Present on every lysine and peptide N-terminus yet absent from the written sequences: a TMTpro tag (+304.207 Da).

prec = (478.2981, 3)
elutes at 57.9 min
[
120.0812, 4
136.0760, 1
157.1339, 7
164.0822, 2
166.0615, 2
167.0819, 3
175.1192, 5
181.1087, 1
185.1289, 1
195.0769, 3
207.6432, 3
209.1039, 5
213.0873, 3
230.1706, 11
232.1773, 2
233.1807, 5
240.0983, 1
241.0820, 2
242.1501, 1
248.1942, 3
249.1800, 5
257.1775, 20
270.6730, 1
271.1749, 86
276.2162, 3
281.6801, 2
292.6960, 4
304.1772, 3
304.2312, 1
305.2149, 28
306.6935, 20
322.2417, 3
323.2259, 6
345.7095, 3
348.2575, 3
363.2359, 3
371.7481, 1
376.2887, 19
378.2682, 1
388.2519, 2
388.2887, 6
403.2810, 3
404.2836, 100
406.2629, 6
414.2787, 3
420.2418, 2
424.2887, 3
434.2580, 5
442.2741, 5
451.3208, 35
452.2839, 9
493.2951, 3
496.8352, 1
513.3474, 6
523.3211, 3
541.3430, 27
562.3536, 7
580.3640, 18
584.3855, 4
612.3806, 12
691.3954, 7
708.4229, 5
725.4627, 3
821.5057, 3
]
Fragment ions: 451.32 is y1, 580.36 is y2, 708.42 is y3, 821.51 is y4, 404.28 is b1, 541.34 is b2, 271.17 is b2++, 612.38 is b3, 306.69 is b3++, 725.46 is b4, 363.24 is b4++, 562.35 is y2-H2O, 281.68 is y2-H2O++, 691.40 is y3-NH3, 345.71 is y3-H2O++, 376.29 is a1, 513.35 is a2, 584.39 is a3, 157.13 is internal-AL-CO, 181.11 is internal-HA-CO, 185.13 is internal-AL, 209.10 is internal-HA, 242.15 is internal-LQ, 305.21 is cleaved tag
Ranking:
- VHALQEK, probability 0.99
PTMs: only the fixed ones | Molecular formula: C52[13C]14H111N13[15N]4O17 | Precursor error: +2.1 ppm | Matched intensity: 73% | Order not shown by the fragments: none

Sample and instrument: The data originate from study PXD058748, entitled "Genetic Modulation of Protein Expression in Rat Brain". The biological material was derived from Rattus norvegicus. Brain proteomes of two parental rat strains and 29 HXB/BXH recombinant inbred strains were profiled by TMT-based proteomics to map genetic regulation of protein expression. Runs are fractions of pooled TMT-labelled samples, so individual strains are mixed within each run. Sample details: material: whole brain. Enzyme used for proteolysis: trypsin. Fragmentation by HCD; spectra measured on Orbitrap Fusion.